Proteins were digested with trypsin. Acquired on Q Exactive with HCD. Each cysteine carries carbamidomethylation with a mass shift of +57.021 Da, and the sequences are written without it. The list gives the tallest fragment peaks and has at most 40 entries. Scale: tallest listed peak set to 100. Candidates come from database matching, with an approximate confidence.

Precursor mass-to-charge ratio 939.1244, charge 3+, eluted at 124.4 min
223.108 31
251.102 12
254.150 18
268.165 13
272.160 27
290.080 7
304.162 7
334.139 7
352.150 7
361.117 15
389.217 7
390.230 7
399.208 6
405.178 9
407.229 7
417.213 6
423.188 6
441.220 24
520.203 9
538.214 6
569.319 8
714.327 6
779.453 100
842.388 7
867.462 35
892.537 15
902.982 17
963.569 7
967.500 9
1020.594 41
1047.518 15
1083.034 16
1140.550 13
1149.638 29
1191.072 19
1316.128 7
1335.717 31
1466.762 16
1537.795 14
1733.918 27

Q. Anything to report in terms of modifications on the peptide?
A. No, nothing to report.

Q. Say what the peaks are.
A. 779.453 (y6); 1020.594 (y9); 867.462 (y15++); 223.108 (internal SY-CO); 1335.717 (y11); 1149.638 (y10); 1733.918 (y15); 272.160 (b3); 441.220 (y3); 1191.072 (y21++); 254.150 (b3-H2O); 902.982 (y16++); 1466.762 (y12); 1083.034 (y19++); 1047.518 (y18++); 892.537 (y7); 361.117 (internal ACE); 1537.795 (y13); 1140.550 (y20++); 268.165 (internal APV); 251.102 (internal SY); 967.500 (y17++); 569.319 (y4); 390.230 (y6++); 304.162 (y2); 963.569 (y8); 1316.128 (y23++); 290.080 (internal CE); 352.150 (internal SYT); 334.139 (internal SYT-H2O); 399.208 (internal PVAM); 423.188 (internal ASYT); 417.213 (b4-H2O); 714.327 (internal PVAMWE)

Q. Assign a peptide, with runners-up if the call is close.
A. IASYTDACEAPVAMWEGAIPLKHER, high